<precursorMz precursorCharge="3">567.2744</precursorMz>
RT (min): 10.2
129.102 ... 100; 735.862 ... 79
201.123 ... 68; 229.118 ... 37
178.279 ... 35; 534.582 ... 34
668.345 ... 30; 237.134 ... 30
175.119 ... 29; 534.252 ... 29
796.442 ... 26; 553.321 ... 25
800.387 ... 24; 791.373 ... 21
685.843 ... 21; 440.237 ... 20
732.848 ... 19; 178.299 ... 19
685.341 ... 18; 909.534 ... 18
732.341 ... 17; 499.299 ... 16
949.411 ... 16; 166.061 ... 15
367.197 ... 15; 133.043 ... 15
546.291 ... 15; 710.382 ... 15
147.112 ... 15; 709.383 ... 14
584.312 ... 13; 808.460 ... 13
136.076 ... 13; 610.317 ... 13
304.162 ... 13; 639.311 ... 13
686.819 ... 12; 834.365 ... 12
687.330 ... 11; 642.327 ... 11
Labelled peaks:
175.119: y1
304.162: y2
546.291: y4
834.365: y6
949.411: y7
639.311: y10^2
732.341: y12^2
534.252: y13^3
237.134: b2
367.197: b7-18^2
133.043: C(cam) immonium
534.582: y13^3 13C
732.848: y12^2 13C
Candidate peptides:
- VHDASKLDC[Carbamidomethyl]QLEER (very strong)
Theoretical neutral mass: 1698.7995 Da
Share of listed intensity explained: 27%
Cleavages seen: 8 of 13
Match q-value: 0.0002
Protein: T-complex protein 11 (Tcp11, Q01755)
Taxon: Mus musculus
Observed mass: 1698.801 Da
Residues whose order the peaks leave open: D3-A4, S5-L7, C9-Q10, L11-E12

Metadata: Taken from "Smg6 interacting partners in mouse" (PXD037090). The sample material stems from Mus musculus. Experimental condition: material: chromatoid body from testis; genotype: Smg6 germ-cell conditional knockout (Ngn3-Cre); extract: DDX4 immunoprecipitation (chromatoid body isolation). Proteins were cut into peptides with trypsin. MS2 spectra: HCD, acquired on LTQ Orbitrap Elite.